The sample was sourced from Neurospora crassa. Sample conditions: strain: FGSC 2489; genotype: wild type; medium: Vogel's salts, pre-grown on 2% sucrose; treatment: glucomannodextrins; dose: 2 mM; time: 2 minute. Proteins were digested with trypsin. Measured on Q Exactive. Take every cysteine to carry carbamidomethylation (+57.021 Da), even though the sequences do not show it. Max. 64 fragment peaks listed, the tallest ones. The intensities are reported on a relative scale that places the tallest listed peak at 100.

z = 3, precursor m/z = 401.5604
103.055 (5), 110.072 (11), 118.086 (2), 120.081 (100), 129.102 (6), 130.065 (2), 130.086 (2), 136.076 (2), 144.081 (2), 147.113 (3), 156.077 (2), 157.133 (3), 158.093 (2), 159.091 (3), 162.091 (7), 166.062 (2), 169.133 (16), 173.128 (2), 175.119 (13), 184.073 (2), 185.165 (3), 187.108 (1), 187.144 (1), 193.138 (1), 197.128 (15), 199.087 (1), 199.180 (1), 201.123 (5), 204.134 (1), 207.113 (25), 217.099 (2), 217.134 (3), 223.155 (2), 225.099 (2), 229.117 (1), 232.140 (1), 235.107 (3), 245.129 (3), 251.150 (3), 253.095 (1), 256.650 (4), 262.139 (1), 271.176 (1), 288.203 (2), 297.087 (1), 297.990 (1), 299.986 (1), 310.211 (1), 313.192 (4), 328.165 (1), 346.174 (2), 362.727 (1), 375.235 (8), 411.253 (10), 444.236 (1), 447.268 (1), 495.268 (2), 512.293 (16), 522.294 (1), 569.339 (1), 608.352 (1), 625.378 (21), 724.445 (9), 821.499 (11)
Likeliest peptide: FSFPVIHSIR
Chance of being right: 0.99
Other candidates: n/a
Modified residues: none
Molecular formula: C58H87N15O13
Theoretical neutral mass: 1201.6608 Da
Intensity explained: 81%
Protein match: Geranylgeranyl pyrophosphate synthase (al-3, P24322)
Neutral mass: 1201.659 Da
Order not fixed by the main ion series: F1-S2
Labelled peaks:
103.055 5 unassigned
110.072 11 imm. H
118.086 2 unassigned
120.081 100 imm. F
129.102 6 unassigned
130.065 2 unassigned
130.086 2 unassigned
136.076 2 unassigned
144.081 2 unassigned
147.113 3 unassigned
156.077 2 unassigned
157.133 3 unassigned
158.093 2 y1-NH3
159.091 3 unassigned
162.091 7 unassigned
166.062 2 unassigned
169.133 16 int PV-CO
173.128 2 int SI-CO
175.119 13 y1
184.073 2 unassigned
185.165 3 unassigned
187.108 1 unassigned
187.144 1 unassigned
193.138 1 unassigned
197.128 15 int PV
199.087 1 unassigned
199.180 1 unassigned
201.123 5 int SI
204.134 1 unassigned
207.113 25 a2
217.099 2 b2-H2O
217.134 3 int FP-CO
223.155 2 int IH-CO
225.099 2 int HS
229.117 1 unassigned
232.140 1 unassigned
235.107 3 b2
245.129 3 int FP
251.150 3 int IH
253.095 1 unassigned
256.650 4 y4++
262.139 1 unassigned
271.176 1 y2-NH3
288.203 2 y2
297.087 1 unassigned
297.990 1 unassigned
299.986 1 unassigned
310.211 1 int PVI
313.192 4 y5++
328.165 1 unassigned
346.174 2 unassigned
362.727 1 y6++
375.235 8 y3
411.253 10 y7++
444.236 1 unassigned
447.268 1 int PVIH
495.268 2 y4-NH3
512.293 16 y4
522.294 1 unassigned
569.339 1 unassigned
608.352 1 y5-NH3
625.378 21 y5
724.445 9 y6
821.499 11 y7